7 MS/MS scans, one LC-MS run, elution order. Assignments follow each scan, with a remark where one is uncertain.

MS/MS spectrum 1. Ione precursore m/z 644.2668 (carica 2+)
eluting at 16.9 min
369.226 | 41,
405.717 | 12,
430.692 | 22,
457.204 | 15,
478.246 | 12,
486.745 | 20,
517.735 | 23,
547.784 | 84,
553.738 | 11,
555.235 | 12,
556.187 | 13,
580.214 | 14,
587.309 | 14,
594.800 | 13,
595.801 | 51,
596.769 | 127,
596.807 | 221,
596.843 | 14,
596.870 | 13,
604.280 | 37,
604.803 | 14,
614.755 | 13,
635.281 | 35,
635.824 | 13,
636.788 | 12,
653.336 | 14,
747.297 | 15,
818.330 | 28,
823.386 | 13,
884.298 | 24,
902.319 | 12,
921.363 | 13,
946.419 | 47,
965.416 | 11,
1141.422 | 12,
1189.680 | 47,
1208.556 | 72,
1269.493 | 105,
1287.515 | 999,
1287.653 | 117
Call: KFQY[Phospho]GNYC[Carbamidomethyl]K (0.85) or KFQYGNY[Phospho]C[Carbamidomethyl]K (0.05)
Peak identities under the best match:
y(6) 884.298
y(8)^2 580.214
b(6) 818.330
b(8) 1141.422
precursor 1287.515

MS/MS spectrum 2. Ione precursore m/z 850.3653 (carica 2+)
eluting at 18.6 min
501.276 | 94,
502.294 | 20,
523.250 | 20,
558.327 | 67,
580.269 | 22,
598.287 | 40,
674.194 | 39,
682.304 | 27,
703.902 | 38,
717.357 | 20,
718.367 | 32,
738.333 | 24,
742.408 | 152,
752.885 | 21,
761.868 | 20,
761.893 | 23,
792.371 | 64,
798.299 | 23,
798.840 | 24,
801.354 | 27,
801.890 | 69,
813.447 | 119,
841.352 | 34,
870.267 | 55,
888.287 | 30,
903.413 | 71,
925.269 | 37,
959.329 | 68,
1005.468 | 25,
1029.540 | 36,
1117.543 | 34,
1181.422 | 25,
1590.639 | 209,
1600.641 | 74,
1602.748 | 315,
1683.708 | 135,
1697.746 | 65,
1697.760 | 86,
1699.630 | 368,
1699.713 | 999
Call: VDNSS[Phospho]LTGESEPQTR (0.60) or VDNS[Phospho]SLTGESEPQTR (0.25) or none of these (0.15)
Peak identities under the best match:
y(4) 501.276
y(6) 717.357
y(8) 903.413
y(10) 1117.543
y(14) 1600.641
b(11)-H2O 1181.422
precursor-H2O^2 841.352
precursor 1699.713

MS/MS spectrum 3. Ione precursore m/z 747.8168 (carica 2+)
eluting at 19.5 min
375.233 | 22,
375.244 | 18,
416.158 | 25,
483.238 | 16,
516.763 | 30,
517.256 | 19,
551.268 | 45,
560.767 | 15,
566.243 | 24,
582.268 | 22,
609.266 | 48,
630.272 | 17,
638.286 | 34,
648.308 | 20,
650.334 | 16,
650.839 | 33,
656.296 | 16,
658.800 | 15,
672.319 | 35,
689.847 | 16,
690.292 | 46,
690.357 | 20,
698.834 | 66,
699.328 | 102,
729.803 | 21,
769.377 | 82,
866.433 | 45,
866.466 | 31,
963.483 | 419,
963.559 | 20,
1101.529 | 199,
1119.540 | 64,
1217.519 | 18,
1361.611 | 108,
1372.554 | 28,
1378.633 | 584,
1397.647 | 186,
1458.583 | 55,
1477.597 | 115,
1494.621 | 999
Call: NYSS[Phospho]PPPC[Carbamidomethyl]HLSR (0.95)
Peak identities:
y(3) 375.233
y(5) 672.319
y(6) 769.377
y(7) 866.433
y(8) 963.483
y(10) 1217.519
y(10)^2 609.266
y(9)-H3PO4^2 516.763
y(10)-H3PO4 1119.540
precursor-H3PO4^2 698.834
precursor 1494.621

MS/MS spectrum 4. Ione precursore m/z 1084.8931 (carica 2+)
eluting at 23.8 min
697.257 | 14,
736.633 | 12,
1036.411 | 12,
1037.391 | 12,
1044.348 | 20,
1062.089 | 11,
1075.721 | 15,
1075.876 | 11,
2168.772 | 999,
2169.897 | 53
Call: HSC[Carbamidomethyl]SPMGDGDPEAMEES[Phospho]PR (0.60) or none of these (0.40)
Peak identities:
y(5) 697.257
b(10) 1044.348
precursor-H2O^2 1075.876
precursor 2168.772

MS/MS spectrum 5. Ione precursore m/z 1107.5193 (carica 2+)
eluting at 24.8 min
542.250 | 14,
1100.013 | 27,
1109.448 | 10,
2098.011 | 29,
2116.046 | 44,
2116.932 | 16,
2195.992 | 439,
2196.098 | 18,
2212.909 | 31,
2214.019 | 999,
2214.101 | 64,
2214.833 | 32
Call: QVAGDAPVEQATAETAS[Phospho]PVHR (0.45) or QVAGDAPVEQATAET[Phospho]ASPVHR (0.10) or QVAGDAPVEQAT[Phospho]AETASPVHR (0.05) or none of these (0.40)
Peak identities under the best match:
b(6) 542.250
precursor 2214.019

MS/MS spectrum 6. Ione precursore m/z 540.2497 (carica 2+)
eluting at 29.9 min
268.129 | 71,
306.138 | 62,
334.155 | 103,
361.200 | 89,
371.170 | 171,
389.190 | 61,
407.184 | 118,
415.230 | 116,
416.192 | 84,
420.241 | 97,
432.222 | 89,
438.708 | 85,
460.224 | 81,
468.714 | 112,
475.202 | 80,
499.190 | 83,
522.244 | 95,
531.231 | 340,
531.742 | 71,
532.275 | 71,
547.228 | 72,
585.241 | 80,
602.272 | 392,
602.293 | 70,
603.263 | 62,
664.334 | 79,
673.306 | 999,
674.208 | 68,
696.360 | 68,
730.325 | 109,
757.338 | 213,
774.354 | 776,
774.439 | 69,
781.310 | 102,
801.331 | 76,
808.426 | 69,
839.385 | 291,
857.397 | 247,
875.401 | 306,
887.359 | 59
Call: GFTTAAY[Phospho]LR (0.99)
Peak identities:
y(3) 531.231
y(4) 602.272
y(5) 673.306
y(6) 774.354
y(7) 875.401
y(4)-NH3 585.241
y(7)-H2O 857.397

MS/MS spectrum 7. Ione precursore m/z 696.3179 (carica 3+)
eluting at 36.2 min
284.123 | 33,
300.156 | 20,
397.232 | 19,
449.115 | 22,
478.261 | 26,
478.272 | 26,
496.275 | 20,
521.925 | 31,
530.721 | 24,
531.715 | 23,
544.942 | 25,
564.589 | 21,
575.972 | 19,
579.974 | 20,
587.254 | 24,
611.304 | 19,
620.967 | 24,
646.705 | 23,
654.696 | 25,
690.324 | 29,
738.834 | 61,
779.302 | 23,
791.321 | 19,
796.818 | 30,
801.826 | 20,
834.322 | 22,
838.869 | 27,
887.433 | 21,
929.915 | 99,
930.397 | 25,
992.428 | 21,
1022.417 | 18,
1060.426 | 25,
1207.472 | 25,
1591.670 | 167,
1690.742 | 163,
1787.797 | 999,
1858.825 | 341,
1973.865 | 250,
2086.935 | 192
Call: LDAPVDYFY[Phospho]RPETQHR (0.50) or LDAPVDY[Phospho]FYRPETQHR (0.40)
Peak identities under the best match:
y(10)^2 738.834
y(11) 1591.670
y(12) 1690.742
y(13) 1787.797
y(14) 1858.825
y(14)^2 929.915
y(15) 1973.865
b(3) 300.156
b(5) 496.275
b(6) 611.304
b(5)-H2O 478.261
precursor-H2O^3 690.324
precursor 2086.935
internal-DAP 284.123

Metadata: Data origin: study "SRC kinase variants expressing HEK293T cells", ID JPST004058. The biological source of the sample is Homo sapiens. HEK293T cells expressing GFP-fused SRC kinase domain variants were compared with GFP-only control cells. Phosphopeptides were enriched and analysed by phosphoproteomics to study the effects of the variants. Cleaved with trypsin.